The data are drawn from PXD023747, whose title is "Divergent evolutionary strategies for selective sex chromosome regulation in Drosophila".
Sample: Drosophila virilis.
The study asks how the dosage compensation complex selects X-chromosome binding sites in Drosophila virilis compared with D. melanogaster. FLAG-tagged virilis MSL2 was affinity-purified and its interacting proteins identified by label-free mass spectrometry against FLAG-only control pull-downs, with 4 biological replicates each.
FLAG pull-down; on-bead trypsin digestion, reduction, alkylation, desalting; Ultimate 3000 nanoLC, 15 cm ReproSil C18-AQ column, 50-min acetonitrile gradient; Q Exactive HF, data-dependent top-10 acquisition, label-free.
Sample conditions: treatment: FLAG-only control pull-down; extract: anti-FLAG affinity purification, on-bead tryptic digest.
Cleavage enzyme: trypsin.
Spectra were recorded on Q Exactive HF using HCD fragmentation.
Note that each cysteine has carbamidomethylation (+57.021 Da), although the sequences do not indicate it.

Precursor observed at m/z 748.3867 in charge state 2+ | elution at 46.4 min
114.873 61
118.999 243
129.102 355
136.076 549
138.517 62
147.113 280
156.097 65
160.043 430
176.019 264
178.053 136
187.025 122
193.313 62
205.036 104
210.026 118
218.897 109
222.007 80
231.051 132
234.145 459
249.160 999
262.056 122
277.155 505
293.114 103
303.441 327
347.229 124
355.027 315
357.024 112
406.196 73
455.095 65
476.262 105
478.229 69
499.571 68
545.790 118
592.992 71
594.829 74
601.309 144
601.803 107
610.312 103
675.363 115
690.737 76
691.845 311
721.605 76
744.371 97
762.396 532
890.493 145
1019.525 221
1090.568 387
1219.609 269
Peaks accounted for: 147.113 -> y1+ +K; 234.145 -> y2+ +S; 347.229 -> y3+ +L; 476.262 -> y4+ +E; 675.363 -> y6+ +AQ; 762.396 -> y7+ +S; 890.493 -> y8+ +K; 1019.525 -> y9+ +E; 1090.568 -> y10+ +A; 545.790 -> y10++; 1219.609 -> y11+ +E; 610.312 -> y11++; 691.845 -> y12++ +Y; 277.155 -> b2+ +LY; 406.196 -> b3+ +E; 129.102 -> y1-H2O+; 601.309 -> y11-H2O++; 601.803 -> y11-NH3++; 249.160 -> a2+; 293.114 -> internal-YE; 136.076 -> immonium Y
Proposed peptide: LYEAEKSAQELSK
ID confidence: 0.99
Next best: none found
Mods: none; Calculated monoisotopic mass: 1494.7566 Da; Precursor mass error: +1.5 ppm; Matched intensity: 63%; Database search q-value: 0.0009; Measured neutral mass: 1494.759 Da